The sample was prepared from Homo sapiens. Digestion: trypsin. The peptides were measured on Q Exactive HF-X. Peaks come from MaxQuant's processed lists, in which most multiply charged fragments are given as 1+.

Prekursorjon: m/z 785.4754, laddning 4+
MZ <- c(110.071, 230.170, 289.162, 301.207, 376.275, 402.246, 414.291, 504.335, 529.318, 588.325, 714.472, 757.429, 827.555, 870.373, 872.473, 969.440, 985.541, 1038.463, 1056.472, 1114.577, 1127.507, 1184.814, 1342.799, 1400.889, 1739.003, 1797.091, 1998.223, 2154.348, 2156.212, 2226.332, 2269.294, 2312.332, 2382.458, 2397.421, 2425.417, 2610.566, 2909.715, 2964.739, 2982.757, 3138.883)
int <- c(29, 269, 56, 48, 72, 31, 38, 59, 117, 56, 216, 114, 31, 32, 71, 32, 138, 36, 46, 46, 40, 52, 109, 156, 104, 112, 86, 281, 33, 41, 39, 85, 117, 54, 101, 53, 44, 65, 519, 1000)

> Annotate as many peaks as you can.
230.17: tag ion | 301.21: b1 | 376.28: y1 | 414.29: b2 | 504.34: y2 | 529.32: b3 | 714.47: y4 | 757.43: b5 | 827.56: y5 | 985.54: b7 | 1184.81: y6 | 1342.80: b8 | 1400.89: y8 | 1739.00: b12 | 1797.09: y12 | 2154.35: y13 | 2312.33: b15 | 2382.46: y15 | 2397.42: a16 | 2425.42: b16 | 2610.57: y17 | 3138.88: precursor

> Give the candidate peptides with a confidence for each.
[TMT6plex]-ALDIDLDK[TMT6plex]PLADSEK[TMT6plex]LPIQK[TMT6plex] (prob. 99%)

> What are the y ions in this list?
y1, y2, y4, y5, y6, y8, y12, y13, y15 and y17.